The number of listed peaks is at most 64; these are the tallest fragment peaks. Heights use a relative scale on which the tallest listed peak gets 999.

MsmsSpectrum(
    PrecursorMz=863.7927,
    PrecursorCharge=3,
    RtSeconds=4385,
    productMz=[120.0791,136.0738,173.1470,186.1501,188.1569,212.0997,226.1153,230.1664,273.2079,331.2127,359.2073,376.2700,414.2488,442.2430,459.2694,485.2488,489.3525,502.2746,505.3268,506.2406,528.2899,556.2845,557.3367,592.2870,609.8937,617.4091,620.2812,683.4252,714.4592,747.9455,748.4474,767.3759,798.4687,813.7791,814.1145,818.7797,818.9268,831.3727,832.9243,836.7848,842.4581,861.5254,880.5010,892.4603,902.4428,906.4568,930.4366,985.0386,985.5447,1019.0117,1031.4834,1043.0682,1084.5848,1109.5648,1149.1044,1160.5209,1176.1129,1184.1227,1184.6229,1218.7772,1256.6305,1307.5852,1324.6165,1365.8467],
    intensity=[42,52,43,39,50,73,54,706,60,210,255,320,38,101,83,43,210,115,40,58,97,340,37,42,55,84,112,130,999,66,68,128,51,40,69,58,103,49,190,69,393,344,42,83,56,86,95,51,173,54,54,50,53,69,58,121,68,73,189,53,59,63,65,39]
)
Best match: [TMT6plex]-EM[Oxidation]NPNYTEFK[TMT6plex]FPQIK[TMT6plex]
Chance of being right: 99%
Competing matches: none found
Modifications: a TMT 6/10/11-plex tag on the N-terminus, oxidation on M2, a TMT 6/10/11-plex tag on K10 and a TMT 6/10/11-plex tag on K15
Precursor error: -13.7 ppm
Cleavages seen: 13 of 14
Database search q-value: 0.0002
Assigned peaks: y(4) (714.4592) | intact tag (230.1664) | precursor-64^3 (842.4581) | y(5) (861.5254) | b(3)-64 (556.2845) | y(1) (376.2700) | b(1) (359.2073) | y(2) (489.3525) | a(1) (331.2127) | y(12)^2 (985.5447) | y(7)^2 (683.4252) | b(5)-64 (767.3759) | b(8)-64 (1160.5209) | b(3) (620.2812) | b(2)-64 (442.2430) | b(6)-64 (930.4366) | y(3) (617.4091) | int NP (212.0997) | y(8)^2 isotope (748.4474) | y(8)^2 (747.9455) | b(9)-64 (1307.5852) | b(2) (506.2406) | y(6)^2 (609.8937) | int PQ (226.1153) | b(7)-64 (1031.4834) | y(6) (1218.7772) | Y immonium (136.0738) | y(9)^2 (798.4687) | b(5) (831.3727) | F immonium (120.0791) | a(3) (592.2870) | int FK[TMT6plex] (505.3268) | y(7) (1365.8467)

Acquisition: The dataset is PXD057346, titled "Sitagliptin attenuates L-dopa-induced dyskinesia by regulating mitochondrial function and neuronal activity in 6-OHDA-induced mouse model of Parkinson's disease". The specimen is from Mus musculus. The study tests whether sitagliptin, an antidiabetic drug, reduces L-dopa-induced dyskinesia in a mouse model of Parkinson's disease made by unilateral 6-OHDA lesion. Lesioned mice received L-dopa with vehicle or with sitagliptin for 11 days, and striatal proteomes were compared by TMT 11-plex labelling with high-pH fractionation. Protease for the digest: trypsin. Note that the data were acquired on Orbitrap Exploris 240 with HCD fragmentation.